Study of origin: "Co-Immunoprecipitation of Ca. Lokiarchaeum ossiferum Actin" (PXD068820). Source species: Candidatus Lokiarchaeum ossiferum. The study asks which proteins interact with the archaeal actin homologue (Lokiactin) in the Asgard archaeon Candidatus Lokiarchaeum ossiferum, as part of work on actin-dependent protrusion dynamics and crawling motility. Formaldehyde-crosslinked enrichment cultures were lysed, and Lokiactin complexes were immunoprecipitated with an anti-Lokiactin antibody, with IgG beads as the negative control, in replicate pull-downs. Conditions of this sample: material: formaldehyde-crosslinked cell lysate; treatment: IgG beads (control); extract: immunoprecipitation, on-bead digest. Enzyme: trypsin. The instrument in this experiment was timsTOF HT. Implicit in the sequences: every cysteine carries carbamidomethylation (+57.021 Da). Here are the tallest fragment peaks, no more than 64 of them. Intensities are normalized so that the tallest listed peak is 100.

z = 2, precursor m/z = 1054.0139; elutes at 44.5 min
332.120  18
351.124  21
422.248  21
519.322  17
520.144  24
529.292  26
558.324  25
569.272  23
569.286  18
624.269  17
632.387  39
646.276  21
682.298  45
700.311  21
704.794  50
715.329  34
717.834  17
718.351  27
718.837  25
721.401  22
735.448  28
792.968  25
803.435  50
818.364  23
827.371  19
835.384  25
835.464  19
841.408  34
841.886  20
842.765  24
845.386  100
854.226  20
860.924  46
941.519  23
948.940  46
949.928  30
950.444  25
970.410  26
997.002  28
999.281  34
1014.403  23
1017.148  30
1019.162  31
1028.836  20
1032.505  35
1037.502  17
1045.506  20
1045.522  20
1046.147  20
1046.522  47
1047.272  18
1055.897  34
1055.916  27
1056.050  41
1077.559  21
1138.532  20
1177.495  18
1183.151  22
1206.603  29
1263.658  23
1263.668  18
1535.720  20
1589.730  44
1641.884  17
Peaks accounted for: 632.387 = y6; 1077.559 = y10; 1206.603 = y11 +E; 948.940 = y17(2+); 715.329 = b6
Candidates, best first:
- PLQDNFEGENETTIASITK 80%
Precursor neutral mass: 2106.013 Da